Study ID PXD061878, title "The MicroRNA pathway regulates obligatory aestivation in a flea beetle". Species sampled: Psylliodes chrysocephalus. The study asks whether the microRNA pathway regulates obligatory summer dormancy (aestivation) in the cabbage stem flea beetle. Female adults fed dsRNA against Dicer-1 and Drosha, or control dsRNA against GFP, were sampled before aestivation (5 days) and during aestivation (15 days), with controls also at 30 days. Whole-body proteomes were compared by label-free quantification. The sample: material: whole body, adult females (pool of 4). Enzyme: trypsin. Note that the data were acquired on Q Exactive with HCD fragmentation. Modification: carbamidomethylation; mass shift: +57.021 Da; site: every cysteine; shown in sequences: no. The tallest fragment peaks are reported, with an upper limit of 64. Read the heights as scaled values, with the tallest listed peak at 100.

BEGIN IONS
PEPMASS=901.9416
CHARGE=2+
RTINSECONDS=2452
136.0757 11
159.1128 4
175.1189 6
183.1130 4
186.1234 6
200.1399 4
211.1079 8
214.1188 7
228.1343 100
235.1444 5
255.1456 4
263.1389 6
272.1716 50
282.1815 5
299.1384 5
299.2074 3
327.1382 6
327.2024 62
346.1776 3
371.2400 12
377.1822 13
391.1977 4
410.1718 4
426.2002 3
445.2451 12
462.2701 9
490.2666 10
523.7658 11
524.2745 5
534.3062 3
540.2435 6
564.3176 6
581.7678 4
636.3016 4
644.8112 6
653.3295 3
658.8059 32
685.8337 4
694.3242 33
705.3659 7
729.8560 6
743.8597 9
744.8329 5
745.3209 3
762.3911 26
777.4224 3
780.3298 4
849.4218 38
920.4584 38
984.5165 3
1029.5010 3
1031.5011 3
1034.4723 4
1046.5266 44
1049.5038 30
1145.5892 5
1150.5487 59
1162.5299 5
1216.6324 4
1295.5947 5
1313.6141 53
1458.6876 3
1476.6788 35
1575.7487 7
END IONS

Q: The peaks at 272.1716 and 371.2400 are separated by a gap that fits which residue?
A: The distance between the peaks is 99.0684, which fits the residue mass of valine (V), 99.0684.

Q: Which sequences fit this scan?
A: INVYYTEASGGNYVPR (prob. 0.99)

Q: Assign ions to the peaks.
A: 228.1343 -> b2+; 327.2024 -> b3+; 1150.5487 -> y11+; 1313.6141 -> y12+; 272.1716 -> y2+; 920.4584 -> y9+; 849.4218 -> y8+; 1476.6788 -> y13+; 1049.5038 -> y10+; 762.3911 -> y7+; 377.1822 -> internal NVY; 371.2400 -> y3+; 136.0757 -> imm. Y; 490.2666 -> b4+; 462.2701 -> a4+; 211.1079 -> b2-NH3+; 214.1188 -> internal NV; 705.3659 -> y6+; 1575.7487 -> y14+; 540.2435 -> internal NVYY; 175.1189 -> y1+; 263.1389 -> internal VY; 186.1234 -> internal NV-CO; 235.1444 -> internal VY-CO; 1295.5947 -> y12-H2O+; 200.1399 -> a2+; 255.1456 -> y2-NH3+; 636.3016 -> b5-NH3+; 534.3062 -> y4+; 426.2002 -> internal VYY; 653.3295 -> b5+; 299.2074 -> a3+